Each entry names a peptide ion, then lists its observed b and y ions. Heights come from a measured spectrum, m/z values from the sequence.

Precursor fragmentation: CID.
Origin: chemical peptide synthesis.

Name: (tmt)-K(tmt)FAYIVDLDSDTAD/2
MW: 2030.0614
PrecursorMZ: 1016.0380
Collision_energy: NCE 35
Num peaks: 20
587.428 5 b1
648.392 79 b7++
704.934 16 b8++
734.497 3 b2
736.300 3 y7
762.447 88 b9++
805.534 15 b3
851.326 2 y8
863.477 100 b11++
914.001 44 b12++
949.519 25 b13++
950.395 16 y9
968.597 13 b4
1081.681 15 b5
1180.749 19 b6
1295.776 17 b7
1408.860 6 b8
1523.887 5 b9
1610.919 1 b10
1725.946 1 b11

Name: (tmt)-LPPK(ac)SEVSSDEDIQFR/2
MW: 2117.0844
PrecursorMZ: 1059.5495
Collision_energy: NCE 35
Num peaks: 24
343.254 7 b1
563.330 15 y4
678.357 3 y5
791.373 1 y13++
807.400 12 y6
839.900 3 y14++
888.426 100 y15++
922.427 1 y7
923.540 2 b6
1009.458 3 y8
1022.608 2 b7
1096.491 5 y9
1109.640 1 b8
1195.559 4 y10
1196.672 1 b9
1311.699 6 b10
1324.602 2 y11
1411.634 4 y12
1440.742 2 b11
1555.769 8 b12
1581.739 2 y13
1668.853 1 b13
1678.792 2 y14
1775.845 30 y15

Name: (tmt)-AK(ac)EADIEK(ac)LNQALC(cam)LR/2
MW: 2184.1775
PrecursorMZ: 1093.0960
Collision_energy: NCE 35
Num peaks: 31
448.234 5 y3
471.313 16 b2
561.318 9 y4
599.829 5 b8++
600.355 40 b3
632.355 7 y5
643.848 2 y10++
656.372 2 b9++
671.393 14 b4
700.390 2 y11++
713.393 2 b10++
760.413 7 y6
786.419 100 b5
812.941 14 b12++
857.943 6 y14++
874.456 17 y7
899.504 30 b6
987.540 14 y8
1028.546 28 b7
1157.646 18 y9
1198.652 19 b8
1286.688 14 y10
1311.736 15 b9
1399.773 48 y11
1425.779 6 b10
1514.800 15 y12
1585.837 27 y13
1624.874 7 b12
1714.879 4 y14
1884.985 6 y15
1897.989 1 b14

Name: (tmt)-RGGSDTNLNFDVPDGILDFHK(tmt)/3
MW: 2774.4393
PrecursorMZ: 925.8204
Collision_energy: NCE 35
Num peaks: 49
330.705 3 y3++
351.690 1 b5++
376.276 28 y1
386.271 1 b1
388.219 3 y4++
444.761 2 y5++
459.236 4 b7++
500.314 2 b3
501.303 2 y6++
513.335 10 y2
515.778 4 b8++
529.813 2 y7++
572.799 7 b9++
587.346 4 b4
635.853 13 y9++
646.333 7 b10++
660.403 22 y3
685.388 16 y10++
702.373 14 b5
703.847 100 b11++
742.901 2 y11++
753.381 63 b12++
775.430 11 y4
801.907 6 b13++
803.421 3 b6
816.435 8 y12++
859.421 38 b14++
873.457 9 y13++
887.932 15 b15++
888.514 22 y5
917.464 7 b7
929.999 2 y14++
944.474 10 b16++
1001.598 8 y6
1030.548 1 b8
1037.544 6 y16++
1058.620 36 y7
1132.063 7 b19++
1138.573 2 y18++
1144.591 5 b9
1173.646 4 y8
1200.593 16 b20++
1270.699 33 y9
1369.768 10 y10
1406.686 14 b11
1484.795 2 y11
1505.755 10 b12
1717.834 4 b14
1887.940 2 b16

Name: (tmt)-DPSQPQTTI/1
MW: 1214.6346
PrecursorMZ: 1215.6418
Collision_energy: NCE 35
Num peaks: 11
345.197 7 b1
442.250 1 b2
529.282 9 b3
559.309 16 y5
657.341 100 b4
687.367 2 y6
754.393 3 b5
871.452 35 y8
882.452 23 b6
983.500 20 b7
1084.547 23 b8

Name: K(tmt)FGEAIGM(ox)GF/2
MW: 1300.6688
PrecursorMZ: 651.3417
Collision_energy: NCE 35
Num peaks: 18
223.108 1 y2
370.143 8 y3
381.721 2 b5++
427.165 31 y4
438.263 2 b6++
466.774 8 b7++
505.334 9 b2
540.249 100 y5
562.355 5 b3
568.802 57 b9++
611.286 17 y6
691.398 14 b4
740.328 2 y7
762.435 29 b5
797.350 7 y8
875.519 100 b6
932.540 14 b7
1079.576 1 b8

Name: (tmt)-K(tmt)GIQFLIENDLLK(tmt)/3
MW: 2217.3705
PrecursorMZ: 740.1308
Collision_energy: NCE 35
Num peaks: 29
322.728 1 b2++
359.239 1 y4++
376.276 29 y1
379.270 6 b3++
443.300 21 b4++
489.360 36 y2
516.834 40 b5++
573.376 100 b6++
587.428 2 b1
602.444 33 y3
629.918 61 b7++
694.439 48 b8++
717.471 15 y4
751.461 10 b9++
757.534 3 b3
808.974 63 b10++
831.514 26 y5
865.516 28 b11++
885.592 4 b4
922.058 19 b12++
960.556 32 y6
1032.661 13 b5
1073.640 16 y7
1145.745 5 b6
1186.724 5 y8
1258.829 3 b7
1333.793 2 y9
1387.871 1 b8
1461.851 1 y10

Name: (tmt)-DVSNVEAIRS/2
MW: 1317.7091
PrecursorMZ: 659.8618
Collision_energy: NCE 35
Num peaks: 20
262.151 5 y2
288.161 4 y5++
345.197 45 b1
375.235 4 y3
438.233 6 y8++
444.266 16 b2
446.272 52 y4
487.767 23 y9++
531.298 25 b3
575.315 15 y5
607.341 100 b9++
645.341 42 b4
674.383 8 y6
744.409 36 b5
788.426 13 y7
873.452 71 b6
875.458 38 y8
944.489 49 b7
974.527 44 y9
1057.573 16 b8

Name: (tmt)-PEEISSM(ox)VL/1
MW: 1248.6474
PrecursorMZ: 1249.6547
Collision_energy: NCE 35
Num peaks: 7
456.266 11 b2
585.308 35 b3
698.392 41 b4
785.424 27 b5
872.456 30 b6
1019.492 49 b7
1118.560 100 b8

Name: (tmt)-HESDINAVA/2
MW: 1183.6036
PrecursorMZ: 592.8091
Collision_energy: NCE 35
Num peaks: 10
406.211 2 b5++
463.232 14 b6++
487.287 2 y5
496.272 2 b2
498.751 100 b7++
548.285 71 b8++
583.304 17 b3
811.415 4 b5
925.458 2 b6
996.495 3 b7

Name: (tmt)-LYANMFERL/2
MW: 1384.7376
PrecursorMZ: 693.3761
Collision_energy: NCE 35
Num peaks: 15
282.661 1 y4++
288.203 7 y2
343.254 15 b1
417.246 2 y3
506.318 13 b2
522.253 2 y8++
564.314 6 y4
577.355 12 b3
627.829 100 b8++
809.397 6 y6
822.438 21 b5
880.435 11 y7
969.507 13 b6
1043.498 32 y8
1098.549 21 b7